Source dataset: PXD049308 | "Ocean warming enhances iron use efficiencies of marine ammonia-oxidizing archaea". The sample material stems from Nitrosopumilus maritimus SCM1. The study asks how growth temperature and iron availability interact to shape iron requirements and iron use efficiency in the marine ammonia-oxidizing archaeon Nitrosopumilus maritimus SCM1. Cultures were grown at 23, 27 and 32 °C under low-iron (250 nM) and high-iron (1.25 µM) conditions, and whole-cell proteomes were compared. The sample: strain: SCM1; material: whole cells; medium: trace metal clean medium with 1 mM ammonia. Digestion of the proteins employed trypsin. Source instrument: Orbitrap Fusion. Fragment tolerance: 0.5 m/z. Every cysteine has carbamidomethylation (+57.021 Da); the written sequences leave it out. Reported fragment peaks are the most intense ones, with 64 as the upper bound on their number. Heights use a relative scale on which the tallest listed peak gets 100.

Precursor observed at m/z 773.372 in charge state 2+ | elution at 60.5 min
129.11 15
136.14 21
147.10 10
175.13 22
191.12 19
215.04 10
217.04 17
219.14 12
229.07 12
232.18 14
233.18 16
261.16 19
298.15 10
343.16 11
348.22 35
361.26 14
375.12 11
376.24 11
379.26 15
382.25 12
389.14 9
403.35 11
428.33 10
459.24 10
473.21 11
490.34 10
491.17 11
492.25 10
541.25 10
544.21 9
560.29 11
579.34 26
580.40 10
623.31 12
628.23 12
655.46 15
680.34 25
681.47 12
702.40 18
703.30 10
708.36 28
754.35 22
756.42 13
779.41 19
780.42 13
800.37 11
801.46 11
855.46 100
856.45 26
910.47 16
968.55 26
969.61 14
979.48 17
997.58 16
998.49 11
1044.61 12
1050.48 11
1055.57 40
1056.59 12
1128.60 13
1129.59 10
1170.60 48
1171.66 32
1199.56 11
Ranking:
* GGGGFDSIFESIFGR | near certain, 99%
Modifications: none
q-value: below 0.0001
Protein's organism: Nitrosopumilus maritimus
Marked peaks: 175.13 = y1; 229.07 = b4; 232.18 = y2; 348.22 = a5; 361.26 = y3-H2O; 379.26 = y3; 428.33 = y7++; 473.21 = b6-H2O; 491.17 = b6; 560.29 = b7-H2O; 579.34 = y5; 580.40 = y5 M+1; 708.36 = y6; 855.46 = y7; 856.45 = y7 M+1; 968.55 = y8; 969.61 = y8 M+1; 1055.57 = y9; 1056.59 = y9 M+1; 1170.60 = y10; 1171.66 = y10 M+1